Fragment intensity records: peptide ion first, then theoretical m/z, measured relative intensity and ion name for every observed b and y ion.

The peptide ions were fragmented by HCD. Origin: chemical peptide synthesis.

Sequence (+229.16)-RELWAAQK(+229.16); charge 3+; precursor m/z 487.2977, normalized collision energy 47
193.639 -> I=281 = b1²⁺, 258.161 -> I=405 = b2²⁺, 314.703 -> I=180 = b3²⁺
376.276 -> I=1000 = y1, 386.271 -> I=202 = b1, 407.742 -> I=191 = b4²⁺
443.261 -> I=259 = b5²⁺, 478.779 -> I=45 = b6²⁺, 504.334 -> I=405 = y2
515.314 -> I=124 = b2, 575.371 -> I=483 = y3, 628.398 -> I=157 = b3
646.409 -> I=281 = y4, 814.477 -> I=146 = b4, 885.514 -> I=101 = b5
956.552 -> I=56 = b6

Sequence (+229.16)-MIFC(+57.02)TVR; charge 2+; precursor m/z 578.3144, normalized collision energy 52
175.119 -> I=630 = y1, 274.187 -> I=110 = y2, 361.211 -> I=1000 = b1
375.235 -> I=60 = y3, 474.295 -> I=850 = b2, 535.266 -> I=30 = y4
621.363 -> I=270 = b3, 682.334 -> I=50 = y5, 781.394 -> I=30 = b4
795.418 -> I=30 = y6

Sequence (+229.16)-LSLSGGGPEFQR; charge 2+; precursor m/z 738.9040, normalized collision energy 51
175.119 -> I=900 = y1, 303.178 -> I=130 = y2, 343.254 -> I=840 = b1
430.286 -> I=1000 = b2, 450.246 -> I=270 = y3, 543.370 -> I=350 = b3
630.402 -> I=250 = b4, 676.341 -> I=50 = y5, 687.424 -> I=210 = b5
733.363 -> I=40 = y6, 744.445 -> I=420 = b6, 801.467 -> I=440 = b7
847.406 -> I=30 = y8, 934.438 -> I=40 = y9

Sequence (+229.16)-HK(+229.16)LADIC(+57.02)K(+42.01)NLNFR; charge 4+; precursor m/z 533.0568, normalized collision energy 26
175.119 -> I=40 = y1, 275.161 -> I=20 = y4²⁺, 322.187 -> I=120 = y2
332.182 -> I=20 = y5²⁺, 341.883 -> I=240 = b5³⁺, 362.747 -> I=20 = b2²⁺
379.578 -> I=40 = b6³⁺, 417.235 -> I=70 = y6²⁺, 419.289 -> I=20 = b3²⁺
432.921 -> I=50 = b7³⁺, 436.230 -> I=380 = y3, 454.808 -> I=60 = b4²⁺
489.623 -> I=40 = b8³⁺, 497.250 -> I=120 = y7²⁺, 512.321 -> I=940 = b5²⁺
527.638 -> I=200 = b9³⁺, 549.314 -> I=330 = y4, 565.332 -> I=140 = b10³⁺
568.863 -> I=1000 = b6²⁺, 648.879 -> I=380 = b7²⁺, 652.369 -> I=20 = b12³⁺
663.357 -> I=570 = y5, 733.931 -> I=150 = b8²⁺, 790.953 -> I=190 = b9²⁺
833.463 -> I=230 = y6, 993.493 -> I=30 = y7

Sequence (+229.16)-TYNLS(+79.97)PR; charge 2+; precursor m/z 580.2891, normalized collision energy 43
175.119 -> I=1000 = y1, 272.172 -> I=700 = y2, 331.218 -> I=230 = b1
494.281 -> I=170 = b2, 608.324 -> I=430 = b3, 721.408 -> I=60 = b4

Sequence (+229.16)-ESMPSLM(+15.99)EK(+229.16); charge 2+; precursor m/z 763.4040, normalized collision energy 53
359.213 -> I=1000 = b1, 376.276 -> I=180 = y1, 446.245 -> I=810 = b2
505.318 -> I=70 = y2, 577.285 -> I=180 = b3, 674.338 -> I=40 = b4
761.370 -> I=50 = b5

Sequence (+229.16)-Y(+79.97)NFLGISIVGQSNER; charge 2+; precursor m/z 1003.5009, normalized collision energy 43
175.119 -> I=1000 = y1, 304.162 -> I=180 = y2, 418.204 -> I=170 = y3
473.200 -> I=680 = b1, 495.254 -> I=20 = y9²⁺, 505.237 -> I=250 = y4
587.243 -> I=980 = b2, 633.295 -> I=80 = y5, 690.317 -> I=380 = y6
734.311 -> I=710 = b3, 789.385 -> I=190 = y7, 847.395 -> I=410 = b4
902.469 -> I=100 = y8, 904.417 -> I=490 = b5, 989.501 -> I=400 = y9
1017.501 -> I=130 = b6, 1102.585 -> I=60 = y10, 1104.533 -> I=40 = b7
1159.607 -> I=280 = y11, 1217.617 -> I=20 = b8, 1272.691 -> I=120 = y12
1316.685 -> I=20 = b9, 1419.759 -> I=50 = y13, 1533.802 -> I=40 = y14

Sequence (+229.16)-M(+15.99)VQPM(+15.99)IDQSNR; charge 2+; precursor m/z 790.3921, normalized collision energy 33
175.119 -> I=222 = y1, 377.206 -> I=222 = b1, 476.274 -> I=111 = b2
504.252 -> I=1000 = y4, 604.333 -> I=444 = b3, 976.452 -> I=222 = y8

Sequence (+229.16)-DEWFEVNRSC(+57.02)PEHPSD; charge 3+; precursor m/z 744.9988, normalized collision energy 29
221.077 -> I=91 = y2, 318.130 -> I=982 = y3, 345.197 -> I=55 = b1
455.188 -> I=36 = y4, 474.240 -> I=55 = b2, 649.283 -> I=36 = y11²⁺
653.325 -> I=36 = b8²⁺, 660.319 -> I=36 = b3, 681.284 -> I=36 = y6
696.841 -> I=18 = b9²⁺, 776.856 -> I=182 = b10²⁺, 807.387 -> I=36 = b4
825.383 -> I=18 = b11²⁺, 889.904 -> I=818 = b12²⁺, 936.430 -> I=146 = b5
958.433 -> I=1000 = b13²⁺

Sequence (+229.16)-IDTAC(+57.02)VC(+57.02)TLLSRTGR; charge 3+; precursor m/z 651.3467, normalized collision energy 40
175.119 -> I=420 = y1, 232.140 -> I=90 = y2, 245.148 -> I=20 = y4²⁺
288.664 -> I=30 = y5²⁺, 333.188 -> I=200 = y3, 343.254 -> I=220 = b1
345.206 -> I=50 = y6²⁺, 401.748 -> I=60 = y7²⁺, 452.272 -> I=70 = y8²⁺
458.281 -> I=480 = b2, 489.289 -> I=20 = y4, 532.287 -> I=50 = y9²⁺
559.329 -> I=540 = b3, 576.321 -> I=100 = y5, 581.822 -> I=50 = y10²⁺
630.366 -> I=1000 = b4, 661.837 -> I=80 = y11²⁺, 689.405 -> I=90 = y6
697.356 -> I=80 = y12²⁺, 747.879 -> I=420 = y13²⁺, 790.397 -> I=780 = b5
802.489 -> I=90 = y7, 805.393 -> I=180 = y14²⁺, 810.426 -> I=30 = b12²⁺
889.465 -> I=380 = b6, 903.537 -> I=80 = y8, 1049.496 -> I=70 = b7
1063.568 -> I=100 = y9, 1150.543 -> I=50 = b8, 1162.636 -> I=50 = y10
1263.627 -> I=60 = b9, 1322.667 -> I=30 = y11